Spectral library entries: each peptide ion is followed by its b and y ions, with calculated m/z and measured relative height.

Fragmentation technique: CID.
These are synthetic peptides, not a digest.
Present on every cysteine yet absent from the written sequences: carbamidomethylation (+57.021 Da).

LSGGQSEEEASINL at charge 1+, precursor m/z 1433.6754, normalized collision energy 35
530.2569=14 "b6"
659.2995=70 "b7"
775.3832=42 "y7"
788.3421=183 "b8"
917.3847=197 "b9"
988.4218=520 "b10"
991.4578=28 "y9"
1075.4539=267 "b11"
1119.5165=28 "y10"
1176.5378=14 "y11"
1188.5378=999 "b12"
1233.5593=98 "y12"
1302.5808=520 "b13"
1320.5914=42 "y13"

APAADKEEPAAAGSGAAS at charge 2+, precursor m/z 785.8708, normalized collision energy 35
240.1343=30 "b3"
311.1714=40 "b4"
392.1776=20 "y5"
426.1983=60 "b5"
449.1991=110 "y6"
455.2193=20 "b9(2+)"
520.2361=150 "y7"
526.2563=30 "b11(2+)"
554.2933=50 "b6"
561.7749=30 "b12(2+)"
573.2753=50 "y13(2+)"
590.2856=30 "b13(2+)"
591.2733=100 "y8"
633.8017=90 "b14(2+)"
662.3104=130 "y9"
666.3073=60 "y15(2+)"
683.3359=160 "b7"
697.8309=809 "b16(2+)"
701.8259=20 "y16(2+)"
733.3495=999 "b17(2+)"
750.3522=110 "y17(2+)"
759.3632=579 "y10"
812.3785=619 "b8"
888.4058=50 "y11"
909.4312=50 "b9"
980.4683=230 "b10"
1017.4484=20 "y12"
1051.5055=470 "b11"
1122.5426=470 "b12"
1145.5433=30 "y13"
1179.5641=80 "b13"
1260.5702=40 "y14"
1266.5961=50 "b14"
1323.6176=20 "b15"
1331.6074=40 "y15"
1394.6547=10 "b16"
1402.6445=20 "y16"

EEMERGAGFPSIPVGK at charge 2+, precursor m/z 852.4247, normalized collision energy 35
303.2027=41 "y3"
390.1329=20 "b3"
400.2554=754 "y4"
422.7500=20 "y8(2+)"
486.7793=41 "y10(2+)"
504.2162=41 "b9(2+)"
513.3395=102 "y5"
515.2900=20 "y11(2+)"
552.7426=61 "b10(2+)"
593.3406=143 "y12(2+)"
596.2586=41 "b11(2+)"
600.3715=61 "y6"
652.8006=82 "b12(2+)"
657.8619=41 "y13(2+)"
675.2767=143 "b5"
697.4243=387 "y7"
701.3270=61 "b13(2+)"
723.3821=408 "y14(2+)"
732.2981=122 "b6"
750.8612=41 "b14(2+)"
779.3719=184 "b15(2+)"
787.9034=102 "y15(2+)"
803.3352=122 "b7"
844.4927=856 "y8"
860.3567=41 "b8"
901.5142=61 "y9"
972.5513=20 "y10"
1007.4251=428 "b9"
1029.5728=41 "y11"
1104.4779=20 "b10"
1191.5099=122 "b11"
1304.5940=999 "b12"
1314.7164=20 "y13"
1445.7570=41 "y14"
1500.7151=82 "b14"
1557.7366=41 "b15"